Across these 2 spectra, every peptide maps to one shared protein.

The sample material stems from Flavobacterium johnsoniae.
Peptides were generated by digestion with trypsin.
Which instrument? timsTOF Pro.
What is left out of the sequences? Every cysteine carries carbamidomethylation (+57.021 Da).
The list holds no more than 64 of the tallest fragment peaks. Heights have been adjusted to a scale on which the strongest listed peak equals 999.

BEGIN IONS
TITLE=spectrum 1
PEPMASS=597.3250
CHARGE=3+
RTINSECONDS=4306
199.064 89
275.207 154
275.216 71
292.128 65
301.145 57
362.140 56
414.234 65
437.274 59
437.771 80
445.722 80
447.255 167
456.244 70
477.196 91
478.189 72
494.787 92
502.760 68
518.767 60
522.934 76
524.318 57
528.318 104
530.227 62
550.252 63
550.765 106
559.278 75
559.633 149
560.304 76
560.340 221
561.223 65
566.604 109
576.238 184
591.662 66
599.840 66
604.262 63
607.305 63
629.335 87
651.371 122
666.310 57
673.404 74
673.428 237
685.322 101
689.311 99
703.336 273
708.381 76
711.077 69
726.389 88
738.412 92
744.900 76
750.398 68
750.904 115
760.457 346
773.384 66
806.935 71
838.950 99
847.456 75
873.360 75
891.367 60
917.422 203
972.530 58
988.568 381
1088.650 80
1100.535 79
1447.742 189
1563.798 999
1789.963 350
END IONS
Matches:
#1 LLDM[Oxidation]DVVDISIIGDKK, 0.99
Labelled peaks: y14 = 1563.80; y9 = 988.57; precursor = 1789.96; y7 = 760.46; b6 = 703.34; y6 = 673.43; y5 = 560.34; b8 = 917.42; y4 = 447.26; y2 = 275.21; y15^3 = 559.63; y12^2 = 651.37; b6-H2O = 685.32; y15^2 = 838.95; y9^2 = 494.79; y14-H2O^2 = 773.38; int. IGDK = 414.23; b5 = 604.26; y8^2 = 437.27; int. M[Oxidation]DV = 362.14

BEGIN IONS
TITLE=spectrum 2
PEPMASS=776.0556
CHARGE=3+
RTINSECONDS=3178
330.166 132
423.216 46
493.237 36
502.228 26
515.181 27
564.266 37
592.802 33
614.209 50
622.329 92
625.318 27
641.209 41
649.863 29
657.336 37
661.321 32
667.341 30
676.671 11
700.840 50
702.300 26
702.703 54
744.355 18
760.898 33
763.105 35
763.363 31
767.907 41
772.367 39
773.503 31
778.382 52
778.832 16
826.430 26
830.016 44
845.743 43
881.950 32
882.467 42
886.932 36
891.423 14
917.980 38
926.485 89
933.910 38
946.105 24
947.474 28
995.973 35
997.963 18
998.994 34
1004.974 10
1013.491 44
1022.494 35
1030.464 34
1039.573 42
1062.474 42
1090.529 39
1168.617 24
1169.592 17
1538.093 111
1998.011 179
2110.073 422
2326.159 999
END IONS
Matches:
#1 SEIYANNTHKIETSITTFEK, 0.98
Labelled peaks: precursor = 2326.16; y18 = 2110.07; b3 = 330.17; y8 = 926.49; b12^2 = 700.84; y3 = 423.22; y13^2 = 767.91; b19^2 = 1090.53; b5 = 564.27; b4 = 493.24; y17^2 = 998.99; b9 = 1030.46; y15^2 = 881.95; y5 = 625.32; y10 = 1168.62

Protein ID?
Phosphate acetyltransferase (SAMN05444388_10446, A0A1M5M4L0).

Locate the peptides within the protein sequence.
SEIYANNTHKIETSITTFEK (330-349), LLDMDVVDISIIGDKK (405-420).

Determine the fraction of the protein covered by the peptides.
36 of 697 residues covered (5%).